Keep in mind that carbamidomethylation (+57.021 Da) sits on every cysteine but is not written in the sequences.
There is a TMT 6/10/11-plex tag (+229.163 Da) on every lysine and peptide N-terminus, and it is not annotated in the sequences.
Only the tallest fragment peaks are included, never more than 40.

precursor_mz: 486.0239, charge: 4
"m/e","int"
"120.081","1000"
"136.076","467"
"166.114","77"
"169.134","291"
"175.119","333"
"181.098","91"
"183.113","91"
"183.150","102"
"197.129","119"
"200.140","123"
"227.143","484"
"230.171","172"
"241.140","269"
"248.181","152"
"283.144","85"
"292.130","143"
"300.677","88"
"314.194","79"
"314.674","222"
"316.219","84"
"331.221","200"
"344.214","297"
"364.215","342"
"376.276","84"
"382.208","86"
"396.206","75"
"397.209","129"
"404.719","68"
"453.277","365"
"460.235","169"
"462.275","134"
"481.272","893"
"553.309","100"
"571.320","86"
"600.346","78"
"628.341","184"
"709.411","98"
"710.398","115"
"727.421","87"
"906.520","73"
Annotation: {"120.08": "Imm-F", "136.08": "Imm-Y", "166.11": "y2 2+", "169.13": "int VP-CO", "175.12": "y1", "197.13": "int VP", "230.17": "whole tag", "241.14": "b3 2+", "292.13": "int YQ", "314.19": "y2-NH3", "314.67": "b4 2+", "316.22": "a2", "331.22": "y2", "344.21": "b2", "364.22": "y6 2+", "396.21": "b5 2+", "397.21": "int PLAD", "453.28": "a3", "460.24": "b6 2+", "462.28": "y8 2+", "481.27": "b3", "553.31": "int PLADR", "600.35": "a4", "628.34": "b4", "709.41": "y6-H2O", "710.40": "y6-NH3", "727.42": "y6", "906.52": "y8-NH3"}
Possible sequences:
1. GGHFYQVPVPLADRR - 99%
Modified residues: only the fixed ones | Calculated mass: 1940.0584 Da | Precursor error: +4.2 ppm | Share of listed intensity explained: 81% | Bond coverage: 9 of 14 | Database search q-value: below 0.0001 | From protein: Small ribosomal subunit protein uS7m (Mrps7, Q80X85) | Species: Mus musculus | Observed mass: 1940.066 Da | Order taken from the database: G1-G2, P8-V9, P10-D13

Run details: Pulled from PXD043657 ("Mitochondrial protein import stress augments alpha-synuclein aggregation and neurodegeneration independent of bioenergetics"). The specimen is from Mus musculus. Recorded for this sample: material: spinal cord, Triton X-100 insoluble fraction; extract: 0.5% Triton X-100 insoluble fraction. Digestion protease: trypsin. The data come from Orbitrap Fusion Lumos.